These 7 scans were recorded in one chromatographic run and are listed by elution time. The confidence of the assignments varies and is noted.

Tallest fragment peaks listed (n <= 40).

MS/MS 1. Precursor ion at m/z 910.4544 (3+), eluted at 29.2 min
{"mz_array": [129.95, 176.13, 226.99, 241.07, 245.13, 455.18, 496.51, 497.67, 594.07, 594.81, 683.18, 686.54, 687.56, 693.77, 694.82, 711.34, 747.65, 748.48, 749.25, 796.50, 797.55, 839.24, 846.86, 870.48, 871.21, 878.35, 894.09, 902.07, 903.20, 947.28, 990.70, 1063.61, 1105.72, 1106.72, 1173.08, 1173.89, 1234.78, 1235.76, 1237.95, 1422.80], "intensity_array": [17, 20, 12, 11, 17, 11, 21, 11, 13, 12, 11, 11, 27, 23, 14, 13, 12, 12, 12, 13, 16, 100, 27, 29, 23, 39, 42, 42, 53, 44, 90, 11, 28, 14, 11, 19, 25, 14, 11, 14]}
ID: KQ(deam)KPQEVPQENGMEDPSISFSKPK
Probability correct: 0.30
Also possible: KQKPQEVPQEN(deam)GMEDPSISFSKPK 0.25; KQKPQ(deam)EVPQENGMEDPSISFSKPK 0.25
Positional isomers that this scan does not fully resolve.
Peak identities for the first candidate: y9 990.70, y10 1105.72, y11 1234.78, y13 1422.80, b2^2+ 129.95, b12^2+ 683.18, b13^2+ 748.48, b15^2+ 870.48, y10 M+1 1106.72, y11 M+1 1235.76

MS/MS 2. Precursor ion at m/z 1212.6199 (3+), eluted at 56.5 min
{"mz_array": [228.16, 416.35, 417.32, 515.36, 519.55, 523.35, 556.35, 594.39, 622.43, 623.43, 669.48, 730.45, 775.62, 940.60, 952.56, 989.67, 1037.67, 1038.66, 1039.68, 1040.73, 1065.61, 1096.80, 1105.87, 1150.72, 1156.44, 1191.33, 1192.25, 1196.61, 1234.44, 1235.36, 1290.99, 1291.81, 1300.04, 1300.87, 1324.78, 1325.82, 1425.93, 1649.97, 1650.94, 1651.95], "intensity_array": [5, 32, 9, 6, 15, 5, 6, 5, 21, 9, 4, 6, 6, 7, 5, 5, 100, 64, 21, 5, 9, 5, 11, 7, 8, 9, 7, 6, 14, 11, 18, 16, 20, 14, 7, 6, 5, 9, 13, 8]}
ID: VQEGKDSAHLMNGPISQTTSQTSSIPPLSQVPATK at M+1
Probability correct: 0.85
Also possible: VQEGKDSAHLMN(deam)GPISQTTSQTSSIPPLSQVPATK 0.05
The 1 Da shift has two readings: isotope or deamidation.
Peak identities for the first candidate: y4 416.35, y5 515.36, y7 730.45, y9 940.60, y10 1037.67, y10^2+ 519.55, y11 1150.72, y13 1324.78, y14 1425.93, b2 228.16, b9 952.56, b10 1065.61, b11 1196.61, b21^2+ 1105.87, b22^2+ 1156.44, b25^2+ 1300.04, b21-H2O^2+ 1096.80, b23-NH3^2+ 1191.33, b24-H2O^2+ 1234.44, b32-H2O^2+ 1649.97, b25-H2O^2+ or b25-NH3^2+ 1290.99, y4 M+1 417.32, y10 M+1 1038.66, y13 M+1 1325.82

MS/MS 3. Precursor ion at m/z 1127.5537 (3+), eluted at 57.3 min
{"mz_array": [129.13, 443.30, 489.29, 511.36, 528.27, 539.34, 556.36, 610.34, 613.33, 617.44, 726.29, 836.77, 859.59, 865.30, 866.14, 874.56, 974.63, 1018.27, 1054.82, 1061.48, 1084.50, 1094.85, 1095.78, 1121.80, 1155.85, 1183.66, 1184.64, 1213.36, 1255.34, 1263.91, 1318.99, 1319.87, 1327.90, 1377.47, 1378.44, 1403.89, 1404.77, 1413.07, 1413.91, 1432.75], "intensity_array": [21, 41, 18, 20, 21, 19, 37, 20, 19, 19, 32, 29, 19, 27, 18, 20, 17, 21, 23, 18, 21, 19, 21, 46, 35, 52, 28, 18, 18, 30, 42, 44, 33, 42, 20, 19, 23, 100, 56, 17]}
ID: LSQNIAVQTDFKTADSEVNTDQDIEKNLDK at M+1
Probability correct: 0.55
Also possible: LSQNIAVQ(deam)TDFKTADSEVNTDQDIEKNLDK 0.15; LSQNIAVQTDFKTADSEVN(deam)TDQDIEKNLDK 0.10
Peak identities for the first candidate: y4 489.29, y5 617.44, y7 859.59, y12 1432.75, y15^2+ 874.56, y18^2+ 1018.27, y20^2+ 1155.85, y21^2+ 1213.36, y22^2+ 1263.91, y23^2+ 1327.90, y24^2+ 1377.47, y25^2+ 1413.07, b4 443.30, b5 556.36, b7 726.29, y1-H2O 129.13, y9-H2O 1084.50, y25-H2O^2+ 1403.89, b5-NH3 539.34, b6-NH3 610.34, a5 528.27, y8 or b18^2+ 974.63, y11 or y23-H2O^2+ 1318.99

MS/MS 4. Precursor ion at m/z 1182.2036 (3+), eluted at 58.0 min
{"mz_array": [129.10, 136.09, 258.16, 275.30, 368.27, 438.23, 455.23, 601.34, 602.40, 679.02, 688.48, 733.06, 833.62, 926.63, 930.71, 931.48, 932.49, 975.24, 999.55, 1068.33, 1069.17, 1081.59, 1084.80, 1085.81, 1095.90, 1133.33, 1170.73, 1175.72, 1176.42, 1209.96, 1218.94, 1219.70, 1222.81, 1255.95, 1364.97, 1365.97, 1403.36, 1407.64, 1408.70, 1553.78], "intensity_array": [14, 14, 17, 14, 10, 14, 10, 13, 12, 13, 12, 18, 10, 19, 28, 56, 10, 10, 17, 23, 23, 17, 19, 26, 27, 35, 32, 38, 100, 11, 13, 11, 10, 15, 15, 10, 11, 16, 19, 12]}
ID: FAAEEARESDWDGIIACHQGKLSCSTWNYQK at M+1
Probability correct: 0.35
Also possible: FAAEEARESDWDGIIACHQGKLSCSTWN(deam)YQK 0.35; FAAEEARESDWDGIIACHQ(deam)GKLSCSTWNYQK 0.10
The 1 Da shift has two readings: isotope or deamidation.
Peak identities for the first candidate: y2 275.30, y3 438.23, y7 926.63, y19^2+ 1069.17, y26^3+ 999.55, b12 1407.64, b13^2+ 733.06, b28^2+ 1553.78, y1-H2O 129.10, y2-NH3 258.16, y17-H2O^2+ 975.24, b6-H2O 601.34, y28^3+ or b20-NH3^2+ 1085.81, b30^3+ or y30^3+ 1133.33, parent-H2O^3+ 1175.72, imm. Y 136.09

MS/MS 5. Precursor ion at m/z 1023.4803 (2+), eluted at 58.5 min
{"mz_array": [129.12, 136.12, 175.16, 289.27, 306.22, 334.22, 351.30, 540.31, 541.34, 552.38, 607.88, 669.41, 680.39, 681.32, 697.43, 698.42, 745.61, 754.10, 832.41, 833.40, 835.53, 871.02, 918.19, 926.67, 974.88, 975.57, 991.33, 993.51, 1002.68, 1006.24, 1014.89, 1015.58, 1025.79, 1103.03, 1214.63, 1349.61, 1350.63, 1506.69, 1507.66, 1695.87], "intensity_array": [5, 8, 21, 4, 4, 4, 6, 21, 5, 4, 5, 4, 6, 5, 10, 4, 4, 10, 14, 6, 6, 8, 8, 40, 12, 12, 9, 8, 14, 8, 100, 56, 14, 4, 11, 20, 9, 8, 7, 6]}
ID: PPRFAQPGSFEYEYAMR
Probability correct: 0.99
Peak identities: y1 175.16, y2 306.22, y4 540.31, y6 832.41, y11 1349.61, y14 1695.87, y15^2+ 926.67, y16^2+ 974.88, b3 351.30, b6 697.43, b11 1214.63, b11^2+ 607.88, b13 1506.69, b13^2+ 754.10, b14^2+ 835.53, b15^2+ 871.02, y2-NH3 289.27, b3-NH3 334.22, b5-NH3 552.38, b6-NH3 680.39, parent-H2O^2+ 1014.89, imm. Y 136.12, b6 M+1 698.42, y11 M+1 1350.63, b13 M+1 1507.66

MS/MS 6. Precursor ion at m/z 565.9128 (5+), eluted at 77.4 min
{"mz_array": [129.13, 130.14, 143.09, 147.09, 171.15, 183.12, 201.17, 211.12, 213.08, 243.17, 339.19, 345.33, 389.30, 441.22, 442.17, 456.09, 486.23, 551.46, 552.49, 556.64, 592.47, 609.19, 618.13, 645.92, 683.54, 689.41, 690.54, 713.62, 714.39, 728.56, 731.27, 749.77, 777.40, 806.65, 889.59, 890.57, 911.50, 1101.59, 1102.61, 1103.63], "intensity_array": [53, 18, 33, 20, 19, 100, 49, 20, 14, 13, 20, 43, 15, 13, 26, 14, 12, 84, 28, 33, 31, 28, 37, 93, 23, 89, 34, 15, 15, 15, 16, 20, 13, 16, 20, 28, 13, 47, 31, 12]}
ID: VLTAVEM(ox)GMKNHEIVPGSLIASIASLK at M+1
Probability correct: 0.30
Also possible: VLTAVEMGM(ox)KNHEIVPGSLIASIASLK at M+1 0.30; VLTAVEMGMKNHEIVP(ox)GSLIASIASLK at M+1 0.15; VPQKKVPYAKPIPAQFQQAWMQNK 0.05
Peak identities for the first candidate: y1 147.09, y6 618.13, y7 689.41, y7^2+ 345.33, y15^2+ 749.77, b2 213.08, b13^3+ 486.23, y1-H2O 129.13, y2-NH3 243.17, y7 M+1 690.54

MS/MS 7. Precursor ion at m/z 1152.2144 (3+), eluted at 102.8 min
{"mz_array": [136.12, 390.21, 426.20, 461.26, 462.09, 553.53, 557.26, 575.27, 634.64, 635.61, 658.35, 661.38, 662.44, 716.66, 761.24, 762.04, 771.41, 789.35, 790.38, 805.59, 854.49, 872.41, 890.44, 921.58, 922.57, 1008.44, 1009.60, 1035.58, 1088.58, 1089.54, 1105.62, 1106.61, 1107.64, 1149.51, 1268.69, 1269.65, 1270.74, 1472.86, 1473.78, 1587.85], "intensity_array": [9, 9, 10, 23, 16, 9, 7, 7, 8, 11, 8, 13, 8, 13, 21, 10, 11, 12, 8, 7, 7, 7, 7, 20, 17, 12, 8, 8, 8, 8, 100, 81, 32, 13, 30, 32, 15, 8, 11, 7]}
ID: EGEAGMTLTYDP(ox)TTAAIQNGFYPSPYSIATNR at M+2
Probability correct: 0.90
Peak identities: y3 390.21, y4 461.26, y6 661.38, y8 921.58, y9 1008.44, y10 1105.62, y10^2+ 553.53, y11 1268.69, y13 1472.86, b6 575.27, b8 789.35, b9 890.44, y10-NH3 1088.58, b5-H2O 426.20, b7-H2O 658.35, b8-H2O 771.41, b9-H2O 872.41, b10-H2O 1035.58, imm. Y 136.12, b8 M+1 790.38, y9 M+1 1009.60, y10 M+1 1106.61

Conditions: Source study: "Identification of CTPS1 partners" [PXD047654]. organism=Homo sapiens. Experimental condition: strain: HEK293T; material: cells; extract: GFP-Trap immunoprecipitate, on-bead tryptic digest. Proteins were subjected to digestion with trypsin. Measured on Orbitrap Fusion (HCD). Fragment tolerance: 0.5 m/z.